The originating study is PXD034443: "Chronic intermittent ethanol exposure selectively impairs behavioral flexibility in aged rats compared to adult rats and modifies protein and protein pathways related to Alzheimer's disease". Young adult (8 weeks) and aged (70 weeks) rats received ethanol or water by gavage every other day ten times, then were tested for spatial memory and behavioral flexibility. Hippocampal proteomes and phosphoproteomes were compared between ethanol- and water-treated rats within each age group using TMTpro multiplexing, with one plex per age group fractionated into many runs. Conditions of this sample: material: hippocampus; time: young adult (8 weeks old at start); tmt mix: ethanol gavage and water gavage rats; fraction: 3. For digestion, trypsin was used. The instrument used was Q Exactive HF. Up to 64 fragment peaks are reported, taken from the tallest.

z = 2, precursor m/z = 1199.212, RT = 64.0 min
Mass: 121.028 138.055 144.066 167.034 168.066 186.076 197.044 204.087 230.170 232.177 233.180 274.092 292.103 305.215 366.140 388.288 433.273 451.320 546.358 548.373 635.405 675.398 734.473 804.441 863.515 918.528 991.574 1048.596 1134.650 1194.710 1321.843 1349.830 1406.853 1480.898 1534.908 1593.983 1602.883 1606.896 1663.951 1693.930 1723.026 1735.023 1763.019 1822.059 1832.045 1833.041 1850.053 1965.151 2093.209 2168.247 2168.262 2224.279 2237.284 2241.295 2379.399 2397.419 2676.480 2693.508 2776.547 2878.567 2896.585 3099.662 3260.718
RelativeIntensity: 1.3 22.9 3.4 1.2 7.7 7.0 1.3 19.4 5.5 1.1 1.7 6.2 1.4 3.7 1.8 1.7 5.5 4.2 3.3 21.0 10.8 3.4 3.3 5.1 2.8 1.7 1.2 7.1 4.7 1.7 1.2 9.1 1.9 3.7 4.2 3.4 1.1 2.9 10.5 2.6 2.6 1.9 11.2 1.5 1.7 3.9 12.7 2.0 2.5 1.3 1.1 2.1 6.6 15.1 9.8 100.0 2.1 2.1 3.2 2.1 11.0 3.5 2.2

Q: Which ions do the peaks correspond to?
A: 305.22: tag ion | 433.27: b(1) | 451.32: y(1) | 546.36: b(2) | 548.37: y(2) | 635.41: y(3) | 675.40: b(3) | 734.47: y(4) | 804.44: b(4) | 863.52: y(5) | 991.57: y(6) | 1048.60: y(7) | 1349.83: b(6) | 1406.85: b(7) | 1480.90: y(8) | 1534.91: b(8) | 1593.98: y(9) | 1663.95: b(9) | 1723.03: y(10) | 1735.02: a(10) | 1763.02: b(10) | 1822.06: a(11) | 1832.05: b(11)-H2O | 1833.04: b(11)-NH3 | 1850.05: b(11) | 1965.15: y(12) | 2397.42: precursor

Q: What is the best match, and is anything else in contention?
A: [+304.2071]-QIEELK[+304.2071]GQEVSPK[+304.2071]
Assignment confidence: very strong, 99%

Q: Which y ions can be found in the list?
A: y1, y2, y3, y4, y5, y6, y7, y8, y9, y10 and y12.

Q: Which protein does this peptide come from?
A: Ubiquitin carboxyl-terminal hydrolase isozyme L1 (Uchl1, Q00981), residues 66 to 78.